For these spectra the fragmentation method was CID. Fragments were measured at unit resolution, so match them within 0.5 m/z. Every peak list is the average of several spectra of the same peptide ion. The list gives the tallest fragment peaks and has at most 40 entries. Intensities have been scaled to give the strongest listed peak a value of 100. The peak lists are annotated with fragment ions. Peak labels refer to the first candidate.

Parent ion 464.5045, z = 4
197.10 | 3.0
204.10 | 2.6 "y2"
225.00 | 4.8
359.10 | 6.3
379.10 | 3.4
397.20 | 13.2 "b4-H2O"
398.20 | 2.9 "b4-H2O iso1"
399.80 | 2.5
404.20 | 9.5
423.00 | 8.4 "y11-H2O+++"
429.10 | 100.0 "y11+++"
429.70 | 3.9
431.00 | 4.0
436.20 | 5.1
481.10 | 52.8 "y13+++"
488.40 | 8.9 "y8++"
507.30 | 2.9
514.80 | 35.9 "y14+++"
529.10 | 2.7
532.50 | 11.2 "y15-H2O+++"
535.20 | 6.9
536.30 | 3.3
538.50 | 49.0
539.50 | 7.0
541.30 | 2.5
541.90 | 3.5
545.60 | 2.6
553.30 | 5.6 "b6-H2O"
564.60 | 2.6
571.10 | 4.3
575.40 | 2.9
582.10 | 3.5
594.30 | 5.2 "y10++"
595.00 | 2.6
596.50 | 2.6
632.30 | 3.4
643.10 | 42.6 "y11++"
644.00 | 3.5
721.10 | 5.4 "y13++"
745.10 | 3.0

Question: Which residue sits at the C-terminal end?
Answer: The residue is lysine (K).

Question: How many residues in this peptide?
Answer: The peptide is 17 residues long.

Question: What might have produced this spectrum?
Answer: ELATGVPIVYHLDKDGK (99%)